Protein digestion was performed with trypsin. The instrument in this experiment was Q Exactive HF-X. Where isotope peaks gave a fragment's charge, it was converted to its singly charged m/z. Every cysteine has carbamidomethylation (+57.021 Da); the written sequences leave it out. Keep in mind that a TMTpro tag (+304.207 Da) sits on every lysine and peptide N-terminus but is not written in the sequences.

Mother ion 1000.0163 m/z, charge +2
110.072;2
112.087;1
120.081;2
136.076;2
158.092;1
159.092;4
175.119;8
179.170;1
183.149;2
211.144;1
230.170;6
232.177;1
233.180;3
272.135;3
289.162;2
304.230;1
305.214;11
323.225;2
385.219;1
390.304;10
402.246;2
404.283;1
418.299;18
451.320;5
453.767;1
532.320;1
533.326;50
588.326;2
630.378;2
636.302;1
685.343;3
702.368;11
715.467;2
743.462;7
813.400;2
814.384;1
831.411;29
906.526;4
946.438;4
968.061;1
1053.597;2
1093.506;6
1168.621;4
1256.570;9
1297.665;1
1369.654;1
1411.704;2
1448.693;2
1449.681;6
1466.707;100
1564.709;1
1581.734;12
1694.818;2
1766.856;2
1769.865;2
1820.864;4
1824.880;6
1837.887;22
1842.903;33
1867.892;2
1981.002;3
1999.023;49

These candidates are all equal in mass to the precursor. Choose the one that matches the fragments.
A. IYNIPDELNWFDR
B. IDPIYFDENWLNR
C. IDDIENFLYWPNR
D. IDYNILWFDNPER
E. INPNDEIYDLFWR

Result: B, IDPIYFDENWLNR. Match counts for b and y ions: 4 for A, 21 for B, 7 for C, 6 for D and 5 for E.

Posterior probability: 0.99
Peak assignments: 112.087 [immonium R-17]; 120.081 [immonium F]; 136.076 [immonium Y]; 158.092 [y1-17]; 159.092 [immonium W]; 175.119 [y1]; 183.149 [internal-PI-28]; 211.144 [internal-PI]; 272.135 [y2-17]; 289.162 [y2]; 305.214 [cleaved tag]; 385.219 [y3-17]; 390.304 [a1]; 402.246 [y3]; 418.299 [b1]; 533.326 [b2]; 588.326 [y4]; 630.378 [b3]; 636.302 [internal-PIYFD]; 702.368 [y5]; 715.467 [a4]; 743.462 [b4]; 813.400 [y6-18]; 814.384 [y6-17]; 831.411 [y6]; 906.526 [b5]; 946.438 [y7]; 1053.597 [b6]; 1093.506 [y8]; 1168.621 [b7]; 1256.570 [y9]; 1297.665 [b8]; 1369.654 [y10]; 1411.704 [b9]; 1448.693 [y11-18]; 1449.681 [y11-17]; 1466.707 [y11]; 1564.709 [y12-17]; 1581.734 [y12]; 1999.023 [prec]